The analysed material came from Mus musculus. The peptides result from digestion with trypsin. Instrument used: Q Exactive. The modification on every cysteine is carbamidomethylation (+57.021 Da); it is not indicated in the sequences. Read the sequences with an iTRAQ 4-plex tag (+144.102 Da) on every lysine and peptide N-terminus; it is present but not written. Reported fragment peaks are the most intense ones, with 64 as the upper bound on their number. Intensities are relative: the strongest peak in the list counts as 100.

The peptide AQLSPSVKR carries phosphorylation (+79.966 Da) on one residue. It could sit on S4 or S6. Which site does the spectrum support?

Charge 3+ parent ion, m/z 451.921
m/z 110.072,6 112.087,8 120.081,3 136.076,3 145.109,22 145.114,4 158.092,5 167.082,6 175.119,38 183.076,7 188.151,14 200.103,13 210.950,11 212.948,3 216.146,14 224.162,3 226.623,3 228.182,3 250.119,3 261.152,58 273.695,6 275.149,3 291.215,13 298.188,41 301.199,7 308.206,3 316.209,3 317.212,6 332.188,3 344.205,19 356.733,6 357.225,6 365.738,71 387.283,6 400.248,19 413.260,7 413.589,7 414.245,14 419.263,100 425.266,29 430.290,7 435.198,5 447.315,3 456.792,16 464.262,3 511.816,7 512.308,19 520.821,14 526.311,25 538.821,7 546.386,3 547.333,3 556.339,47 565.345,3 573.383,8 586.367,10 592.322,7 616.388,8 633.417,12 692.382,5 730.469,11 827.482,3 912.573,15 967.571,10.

The ion evidence from y5(2+) at 365.738, y4 at 633.417 and y5 at 730.469 matches a modified S4 and not a modification on S6. The peptide is AQLS[Phospho]PSVKR; the site is S4.

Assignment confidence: secure, 99%
Interpreted peaks:
* 175.12 = y1
* 447.32 = y2
* 224.16 = y2(2+)
* 546.39 = y3
* 273.70 = y3(2+)
* 633.42 = y4
* 317.21 = y4(2+)
* 730.47 = y5
* 365.74 = y5(2+)
* 216.15 = b1
* 344.21 = b2
* 158.09 = y1-NH3
* 430.29 = y2-NH3
* 616.39 = y4-NH3
* 308.21 = y4-H2O(2+)
* 356.73 = y5-H2O(2+)
* 357.23 = y5-NH3(2+)
* 400.25 = y6-H3PO4(2+)
* 912.57 = y7-H3PO4
* 456.79 = y7-H3PO4(2+)
* 520.82 = y8-H3PO4(2+)
* 526.31 = b4-H3PO4
* 188.15 = a1
* 316.21 = a2
* 419.26 = prec-H3PO4(3+)
* 112.09 = immonium R-NH3
* 145.11 = whole tag